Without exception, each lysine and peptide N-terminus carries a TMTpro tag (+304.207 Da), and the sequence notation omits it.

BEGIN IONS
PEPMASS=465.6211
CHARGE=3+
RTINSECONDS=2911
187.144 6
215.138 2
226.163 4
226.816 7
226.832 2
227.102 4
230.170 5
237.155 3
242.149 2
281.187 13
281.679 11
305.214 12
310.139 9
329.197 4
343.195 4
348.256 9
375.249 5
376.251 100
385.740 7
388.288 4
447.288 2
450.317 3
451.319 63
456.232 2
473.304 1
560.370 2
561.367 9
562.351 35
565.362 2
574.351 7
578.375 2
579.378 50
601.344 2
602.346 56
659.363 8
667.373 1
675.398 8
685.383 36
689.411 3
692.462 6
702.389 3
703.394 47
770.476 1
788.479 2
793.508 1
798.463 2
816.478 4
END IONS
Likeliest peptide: APETLQK
Confidence: confident
Other candidates: none
PTMs: only the fixed ones
Molecular formula: C50[13C]14H109N11[15N]4O18
Calculated monoisotopic mass: 1393.8426 Da
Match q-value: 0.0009
Measured neutral mass: 1393.841 Da
Order not fixed by the main ion series: none
Fragment matches: int(TL-CO) at 187.144; int(TL) at 215.138; y1^2+ at 226.163; int(PE) at 227.102; int(LQ) at 242.149; y2-NH3^2+ at 281.679; intact tag at 305.214; int(TLQ) at 343.195; a1 at 348.256; b1 at 376.251; y1 at 451.319; b2 at 473.304; y2-H2O at 561.367; y2-NH3 at 562.351; a3 at 574.351; y2 at 579.378; b3 at 602.346; a4 at 675.398; b4-H2O at 685.383; y3 at 692.462; b4 at 703.394; a5 at 788.479; y4 at 793.508; b5-H2O at 798.463; b5 at 816.478

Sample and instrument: Digest: trypsin. Tandem mass spectra were obtained on Orbitrap Fusion Lumos.